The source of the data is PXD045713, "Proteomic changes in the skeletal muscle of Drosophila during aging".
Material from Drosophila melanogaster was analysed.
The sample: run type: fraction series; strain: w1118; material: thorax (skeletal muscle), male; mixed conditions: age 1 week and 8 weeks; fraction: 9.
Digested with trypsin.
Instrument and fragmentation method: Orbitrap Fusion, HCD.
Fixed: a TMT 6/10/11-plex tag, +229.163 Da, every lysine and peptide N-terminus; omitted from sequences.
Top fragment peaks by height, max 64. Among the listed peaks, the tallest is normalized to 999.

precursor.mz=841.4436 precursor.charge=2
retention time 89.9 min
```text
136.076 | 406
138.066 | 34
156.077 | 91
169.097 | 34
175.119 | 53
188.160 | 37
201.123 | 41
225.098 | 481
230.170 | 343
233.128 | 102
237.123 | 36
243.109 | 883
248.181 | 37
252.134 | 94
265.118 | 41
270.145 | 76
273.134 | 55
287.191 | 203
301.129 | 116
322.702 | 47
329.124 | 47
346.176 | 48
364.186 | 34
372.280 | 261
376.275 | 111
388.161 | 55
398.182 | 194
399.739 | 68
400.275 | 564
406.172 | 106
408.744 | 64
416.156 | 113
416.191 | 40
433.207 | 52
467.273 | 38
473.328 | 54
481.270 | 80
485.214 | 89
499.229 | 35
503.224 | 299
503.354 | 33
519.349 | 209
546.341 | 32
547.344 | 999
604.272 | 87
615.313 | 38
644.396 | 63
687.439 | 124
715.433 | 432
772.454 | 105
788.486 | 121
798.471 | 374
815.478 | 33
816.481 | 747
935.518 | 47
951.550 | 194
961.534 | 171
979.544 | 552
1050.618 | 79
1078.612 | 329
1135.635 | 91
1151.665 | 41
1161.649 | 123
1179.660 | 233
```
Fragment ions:
- y(2) +HS, 243.11
- y(3) +Y, 406.17
- y(4) +P, 503.22
- y(5) +T, 604.27
- b(1) +G, 287.19
- b(2) +I, 400.28
- b(3) +F, 547.34
- b(4) +P, 644.40
- b(5) +A, 715.43
- b(6) +T, 816.48
- b(7) +Y, 979.54
- b(8) +V, 1078.61
- b(9) +T, 1179.66
- y(2)-H2O, 225.10
- y(3)-H2O, 388.16
- y(4)-H2O, 485.21
- b(6)-H2O, 798.47
- b(7)-H2O, 961.53
- b(9)-H2O, 1161.65
- a(2), 372.28
- a(3), 519.35
- a(5), 687.44
- a(6), 788.49
- a(7), 951.55
- a(8), 1050.62
- a(9), 1151.67
- int PA, 169.10
- int VT, 201.12
- int TY-CO, 237.12
- int PAT-H2O, 252.13
- int TY, 265.12
- int PAT, 270.15
- int YH-CO, 273.13
- int YH, 301.13
- int TYV-H2O, 346.18
- int TYV, 364.19
- int PYH, 398.18
- int PATY, 433.21
- int TPYH, 499.23
- imm(Y), 136.08
- cleaved tag, 230.17
ID: GIFPATYVTPYHS
Certainty: 99%
Not ruled out: n/a
Mods: only the fixed ones
Precursor mass error: +0.7 ppm
Matched intensity: 87%
Backbone bonds with an ion: 11 of 12
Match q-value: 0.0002
From protein: Growth factor receptor-bound protein 2 (drk, Q08012)
Position in protein: 199-211
Protein's organism: Drosophila melanogaster
Observed mass: 1680.873 Da